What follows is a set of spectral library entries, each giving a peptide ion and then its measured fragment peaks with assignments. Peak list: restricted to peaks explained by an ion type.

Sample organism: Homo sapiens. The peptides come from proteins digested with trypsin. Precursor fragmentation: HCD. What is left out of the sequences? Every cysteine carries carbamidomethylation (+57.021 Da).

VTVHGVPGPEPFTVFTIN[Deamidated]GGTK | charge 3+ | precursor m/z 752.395
```
* mz = 102.055; y = 33; id = imm E
* mz = 110.072; y = 59; id = imm H
* mz = 120.081; y = 79; id = imm F
* mz = 129.102; y = 100; id = y1-H2O+
* mz = 130.086; y = 22; id = y1-NH3+
* mz = 147.113; y = 53; id = y1+
* mz = 173.128; y = 45; id = a2+
* mz = 201.123; y = 40; id = b2+
* mz = 328.165; y = 20; id = internal PFT-H2O
* mz = 344.195; y = 8; id = y4-H2O+
* mz = 346.176; y = 16; id = internal PFT
* mz = 362.204; y = 28; id = y4+
* mz = 381.177; y = 9; id = internal PGPE
* mz = 477.229; y = 39; id = y5+
* mz = 494.271; y = 17; id = b5+
* mz = 590.312; y = 18; id = y6+
* mz = 593.340; y = 53; id = b6+
* mz = 691.356; y = 19; id = y7+
* mz = 747.406; y = 20; id = b8+
* mz = 838.425; y = 24; id = y8+
* mz = 937.489; y = 8; id = y9+
* mz = 973.507; y = 24; id = b10+
* mz = 1038.548; y = 13; id = y10+
```
Posterior probability: 99%

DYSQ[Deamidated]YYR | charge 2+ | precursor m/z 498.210
```
* mz = 136.076; y = 32; id = imm Y
* mz = 158.092; y = 3; id = y1-NH3+
* mz = 175.119; y = 16; id = y1+
* mz = 189.087; y = 2; id = internal SQ[Deamidated]-CO
* mz = 217.081; y = 4; id = internal SQ[Deamidated]
* mz = 251.102; y = 100; id = a2+
* mz = 279.097; y = 9; id = b2+
* mz = 321.155; y = 6; id = y2-NH3+
* mz = 338.182; y = 8; id = y2+
* mz = 348.118; y = 3; id = b3-H2O+
* mz = 380.144; y = 3; id = internal YSQ[Deamidated]
* mz = 484.219; y = 3; id = y3-NH3+
* mz = 501.244; y = 23; id = y3+
* mz = 612.276; y = 3; id = y4-H2O+
* mz = 630.287; y = 18; id = y4+
* mz = 699.307; y = 5; id = y5-H2O+
* mz = 717.319; y = 94; id = y5+
```
Posterior probability: 99%

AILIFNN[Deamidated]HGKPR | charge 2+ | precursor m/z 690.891
```
* mz = 110.072; y = 2; id = imm H
* mz = 120.081; y = 6; id = imm F
* mz = 157.134; y = 29; id = a2+
* mz = 175.120; y = 7; id = y1+
* mz = 185.129; y = 39; id = b2+
* mz = 195.088; y = 3; id = internal HG
* mz = 199.181; y = 17; id = internal IL-CO
* mz = 227.176; y = 8; id = internal IL
* mz = 233.165; y = 3; id = internal IF-CO
* mz = 255.146; y = 3; id = y2-NH3+
* mz = 261.161; y = 3; id = internal IF
* mz = 272.172; y = 22; id = y2+
* mz = 298.213; y = 53; id = b3+
* mz = 323.184; y = 2; id = internal HGK
* mz = 374.243; y = 1; id = internal LIF
* mz = 377.146; y = 3; id = internal FNN[Deamidated]
* mz = 383.302; y = 4; id = a4+
* mz = 400.267; y = 5; id = y3+
* mz = 411.297; y = 6; id = b4+
* mz = 457.289; y = 15; id = y4+
* mz = 485.749; y = 2; id = y8++
* mz = 490.232; y = 1; id = internal IFNN[Deamidated]
* mz = 542.293; y = 1; id = y9++
* mz = 577.324; y = 3; id = y5-NH3+
* mz = 594.348; y = 100; id = y5+
* mz = 598.833; y = 1; id = y10++
* mz = 681.887; y = 2; id = precursor-H2O++
* mz = 709.375; y = 12; id = y6+
* mz = 823.418; y = 12; id = y7+
* mz = 953.466; y = 9; id = y8-NH3+
* mz = 970.487; y = 29; id = y8+
* mz = 1083.572; y = 9; id = y9+
* mz = 1179.640; y = 2; id = y10-NH3+
* mz = 1196.647; y = 4; id = y10+
```
Posterior probability: 99%

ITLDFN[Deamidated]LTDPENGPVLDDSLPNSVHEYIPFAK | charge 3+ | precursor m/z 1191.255
```
* mz = 263.101; y = 5; id = internal DF
* mz = 310.213; y = 13; id = b3-H2O+
* mz = 330.166; y = 22; id = internal TLD
* mz = 378.130; y = 7; id = internal DFN[Deamidated]
* mz = 443.251; y = 18; id = b4+
* mz = 462.271; y = 100; id = y4+
* mz = 477.236; y = 16; id = internal TLDF
* mz = 491.213; y = 16; id = internal LDFN[Deamidated]
* mz = 575.353; y = 13; id = y5+
* mz = 687.337; y = 25; id = b6-H2O+
* mz = 701.361; y = 27; id = y12++
* mz = 705.342; y = 31; id = b6+
* mz = 800.415; y = 6; id = b7-H2O+
* mz = 818.435; y = 13; id = b7+
* mz = 867.460; y = 14; id = y7+
* mz = 1004.521; y = 21; id = y8+
* mz = 1016.499; y = 7; id = b9-H2O+
* mz = 1034.508; y = 7; id = b9+
* mz = 1062.533; y = 7; id = y19-NH3++
* mz = 1071.049; y = 7; id = y19++
* mz = 1071.557; y = 17; id = y19++ isotope
* mz = 1099.558; y = 20; id = y20++
* mz = 1156.585; y = 7; id = y21++
* mz = 1260.626; y = 6; id = y23-H2O++
* mz = 1261.121; y = 15; id = y23-NH3++
* mz = 1269.638; y = 95; id = y23++
* mz = 1318.626; y = 14; id = y24-NH3++
* mz = 1327.145; y = 17; id = y24++
* mz = 1377.671; y = 19; id = y25++
* mz = 1401.722; y = 74; id = y12+
* mz = 1491.733; y = 6; id = y27++
* mz = 1601.847; y = 8; id = y14+
* mz = 1716.872; y = 15; id = y15+
* mz = 1831.900; y = 14; id = y16+
* mz = 1944.977; y = 14; id = y17+
```
Posterior probability: 99%

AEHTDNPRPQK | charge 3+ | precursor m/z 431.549
```
* mz = 110.071; y = 61; id = imm H
* mz = 129.102; y = 32; id = y1-H2O+
* mz = 130.086; y = 27; id = y1-NH3+
* mz = 147.112; y = 21; id = y1+
* mz = 173.092; y = 57; id = a2+
* mz = 201.087; y = 20; id = b2+
* mz = 313.190; y = 20; id = y5++
* mz = 320.134; y = 16; id = b3-H2O+
* mz = 338.145; y = 22; id = b3+
* mz = 364.856; y = 100; id = y9+++
* mz = 370.215; y = 20; id = y6++
* mz = 372.223; y = 19; id = y3+
* mz = 407.869; y = 19; id = y10+++
* mz = 425.546; y = 17; id = precursor-H2O+++
* mz = 461.211; y = 15; id = b8++
* mz = 478.251; y = 48; id = y8++
* mz = 537.774; y = 45; id = y9-H2O++
* mz = 546.781; y = 81; id = y9++
* mz = 554.218; y = 14; id = b5+
* mz = 573.765; y = 16; id = b10++
* mz = 625.378; y = 38; id = y5+
* mz = 739.419; y = 16; id = y6+
* mz = 854.445; y = 17; id = y7+
* mz = 955.497; y = 18; id = y8+
```
Posterior probability: 99%